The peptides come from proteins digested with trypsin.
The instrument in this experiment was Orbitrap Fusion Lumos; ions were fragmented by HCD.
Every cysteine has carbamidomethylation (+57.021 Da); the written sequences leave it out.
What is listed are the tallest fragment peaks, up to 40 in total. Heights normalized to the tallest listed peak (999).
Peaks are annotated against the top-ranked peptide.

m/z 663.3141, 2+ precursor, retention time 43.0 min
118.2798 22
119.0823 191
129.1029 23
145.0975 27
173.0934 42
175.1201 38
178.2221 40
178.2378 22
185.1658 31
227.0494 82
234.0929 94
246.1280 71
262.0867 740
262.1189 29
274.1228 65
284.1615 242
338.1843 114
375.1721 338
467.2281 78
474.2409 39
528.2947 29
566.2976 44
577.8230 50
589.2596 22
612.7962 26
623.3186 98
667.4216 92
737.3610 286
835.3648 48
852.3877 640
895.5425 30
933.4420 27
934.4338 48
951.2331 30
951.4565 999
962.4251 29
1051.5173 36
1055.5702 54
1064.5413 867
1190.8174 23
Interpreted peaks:
  175.1201 y1 +R
  338.1843 y2 +Y
  467.2281 y3 +E
  566.2976 y4 +V
  623.3186 y5 +G
  737.3610 y6 +N
  852.3877 y7 +D
  951.4565 y8 +V
  1064.5413 y9 +I
  612.7962 y10++ +C
  262.0867 b2 +TC
  375.1721 b3 +I
  474.2409 b4 +V
  835.3648 y7-NH3
  933.4420 y8-H2O
  934.4338 y8-NH3
  234.0929 a2
  246.1280 int(CI-CO)
  274.1228 int(CI)
Proposed peptide: TCIVDNGVEYR
How sure: very high, 99%
Close rivals: none close
Modified residues: only the fixed ones
Elemental formula: C55H88N16O20S
Calculated monoisotopic mass: 1324.6082 Da
Precursor mass error: +4.1 ppm
Explained intensity: 80%
Backbone bonds with an ion: 10 of 10
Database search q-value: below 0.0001
Residues the ladder does not order: none